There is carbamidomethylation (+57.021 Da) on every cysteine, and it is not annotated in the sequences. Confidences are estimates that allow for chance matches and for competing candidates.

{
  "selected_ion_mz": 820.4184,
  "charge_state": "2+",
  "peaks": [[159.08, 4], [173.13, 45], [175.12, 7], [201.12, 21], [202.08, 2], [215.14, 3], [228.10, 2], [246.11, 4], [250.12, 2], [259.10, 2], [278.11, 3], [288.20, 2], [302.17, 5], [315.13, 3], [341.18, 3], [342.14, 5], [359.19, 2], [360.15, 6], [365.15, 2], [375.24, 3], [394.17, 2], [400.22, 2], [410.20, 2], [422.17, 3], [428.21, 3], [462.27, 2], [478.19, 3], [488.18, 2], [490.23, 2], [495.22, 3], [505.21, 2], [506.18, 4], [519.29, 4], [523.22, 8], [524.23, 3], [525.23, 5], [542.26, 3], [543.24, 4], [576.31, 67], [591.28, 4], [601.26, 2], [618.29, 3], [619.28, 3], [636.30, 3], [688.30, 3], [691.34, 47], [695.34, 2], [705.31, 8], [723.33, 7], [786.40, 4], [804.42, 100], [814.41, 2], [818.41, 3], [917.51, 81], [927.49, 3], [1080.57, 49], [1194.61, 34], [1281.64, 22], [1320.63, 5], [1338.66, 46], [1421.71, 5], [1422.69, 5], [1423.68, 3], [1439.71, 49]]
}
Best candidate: SITGSNYILDGGSSLR [very strong, 99%]
Modifications: none
Formula: C69H114N20O26
Cleavages seen: 14 of 15
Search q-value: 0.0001
Protein: Uncharacterized protein LOC113499470 (LOC113499470, A0A7E5W5L5)
Location: 238-253
Taxon: Trichoplusia ni
Ion assignments: {"175.12": "y1", "288.20": "y2", "375.24": "y3", "462.27": "y4", "519.29": "y5", "576.31": "y6", "691.34": "y7", "804.42": "y8", "917.51": "y9", "1080.57": "y10", "1194.61": "y11", "1281.64": "y12", "1338.66": "y13", "1439.71": "y14", "201.12": "b2", "302.17": "b3", "359.19": "b4", "723.33": "b7", "786.40": "y8-H2O", "1421.71": "y14-H2O", "1422.69": "y14-NH3", "341.18": "b4-H2O", "428.21": "b5-H2O", "542.26": "b6-H2O", "543.24": "b6-NH3", "818.41": "b8-H2O", "173.13": "a2", "695.34": "a7", "159.08": "TG internal", "202.08": "SN internal", "215.14": "IT internal", "228.10": "TGS-H2O internal", "246.11": "TGS internal", "250.12": "NY-CO internal", "259.10": "GSN internal", "278.11": "NY internal", "360.15": "TGSN internal", "365.15": "SNY internal", "422.17": "GSNY internal"}

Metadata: The study covers Spodoptera frugiperda and Trichoplusia ni. Recorded for this sample: strain: High Five; material: cells; extract: tryptic peptides, high pH reversed-phase prefractionated; method: MaxQuant Andromeda peak list, HCD FTMS. Protein cleavage by trypsin. The peak lists were processed by MaxQuant, which moves fragments of known charge to their 1+ m/z.